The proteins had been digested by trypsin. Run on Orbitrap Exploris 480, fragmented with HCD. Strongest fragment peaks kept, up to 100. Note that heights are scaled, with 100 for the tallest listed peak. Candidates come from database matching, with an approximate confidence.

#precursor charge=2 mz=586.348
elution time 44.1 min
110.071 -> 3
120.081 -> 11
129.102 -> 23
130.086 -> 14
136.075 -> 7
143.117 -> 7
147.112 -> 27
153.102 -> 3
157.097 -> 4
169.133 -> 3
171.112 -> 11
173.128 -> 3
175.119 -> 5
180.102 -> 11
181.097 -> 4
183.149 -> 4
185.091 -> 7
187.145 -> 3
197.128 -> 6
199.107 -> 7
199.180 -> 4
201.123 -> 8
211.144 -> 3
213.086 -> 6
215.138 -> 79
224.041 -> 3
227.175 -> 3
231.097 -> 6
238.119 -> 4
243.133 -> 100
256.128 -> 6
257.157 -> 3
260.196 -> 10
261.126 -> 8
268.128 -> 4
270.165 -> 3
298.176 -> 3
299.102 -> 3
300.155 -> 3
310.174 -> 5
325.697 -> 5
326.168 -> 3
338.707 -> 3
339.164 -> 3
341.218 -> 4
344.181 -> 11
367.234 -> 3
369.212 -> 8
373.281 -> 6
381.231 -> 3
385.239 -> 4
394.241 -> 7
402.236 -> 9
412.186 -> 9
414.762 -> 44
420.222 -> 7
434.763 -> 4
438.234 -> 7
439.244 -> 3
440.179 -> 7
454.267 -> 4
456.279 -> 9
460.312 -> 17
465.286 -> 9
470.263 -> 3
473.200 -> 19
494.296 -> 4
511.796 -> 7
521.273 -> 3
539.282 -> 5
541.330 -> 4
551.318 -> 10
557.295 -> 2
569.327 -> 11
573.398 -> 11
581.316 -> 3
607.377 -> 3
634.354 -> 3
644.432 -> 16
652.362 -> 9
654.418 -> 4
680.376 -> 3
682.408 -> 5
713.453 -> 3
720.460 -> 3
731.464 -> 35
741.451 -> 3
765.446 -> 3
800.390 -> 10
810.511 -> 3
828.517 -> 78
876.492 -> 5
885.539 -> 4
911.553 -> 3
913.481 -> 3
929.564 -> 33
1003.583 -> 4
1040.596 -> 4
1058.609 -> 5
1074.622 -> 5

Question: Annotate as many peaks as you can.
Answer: y1 (147.112) | y2 (260.196) | y3 (373.281) | y4 (460.312) | y5 (573.398) | y6 (644.432) | y7 (731.464) | y8 (828.517) | y8++ (414.762) | y9 (929.564) | y9++ (465.286) | y10 (1058.609) | b2 (243.133) | b3 (344.181) | y1-H2O (129.102) | y1-NH3 (130.086) | y7-H2O (713.453) | y8-H2O (810.511) | y9-H2O (911.553) | y9-H2O++ (456.279) | y10-H2O (1040.596) | b3-H2O (326.168) | a2 (215.138) | int PS-CO (157.097) | int TP-CO (171.112) | int LS-CO (173.128) | int TP-H2O (181.097) | int PS (185.091) | int TP (199.107) | int LL-CO (199.180) | int LS (201.123) | int ET-H2O (213.086) | int LL (227.175) | int ET (231.097) | int PSA-H2O (238.119) | int PSA (256.128) | int PSAL (369.212) | int PSALSL (569.327)

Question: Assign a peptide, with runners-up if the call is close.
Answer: LETPSALSLLK [99%]

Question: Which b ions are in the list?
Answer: b2 and b3.

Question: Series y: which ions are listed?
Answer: y1, y2, y3, y4, y5, y6, y7, y8, y9 and y10.